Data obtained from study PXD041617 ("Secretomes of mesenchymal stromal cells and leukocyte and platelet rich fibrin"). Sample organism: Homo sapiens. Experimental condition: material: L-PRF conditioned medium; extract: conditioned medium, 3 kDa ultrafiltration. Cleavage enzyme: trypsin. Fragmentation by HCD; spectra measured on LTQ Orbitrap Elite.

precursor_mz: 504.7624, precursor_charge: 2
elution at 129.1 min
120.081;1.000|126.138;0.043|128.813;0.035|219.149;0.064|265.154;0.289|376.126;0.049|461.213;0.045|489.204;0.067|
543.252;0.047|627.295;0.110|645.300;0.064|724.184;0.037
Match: C[Carbamidomethyl]GTGIVGVFV [probable, 85%] or none of these [unlikely, 15%]
Elemental formula: C45H73N11O13S
Error: -0.7 ppm
From protein: PDZ and LIM domain protein 1 (PDLIM1, O00151)
Taxon: Homo sapiens
Stretches of unproven order: C1-G4, V6-G7, F9-V10
Identified fragments:
mz,ion
265.154,y2
376.126,b4
489.204,b5
645.300,b7
627.295,b7-H2O
120.081,F immonium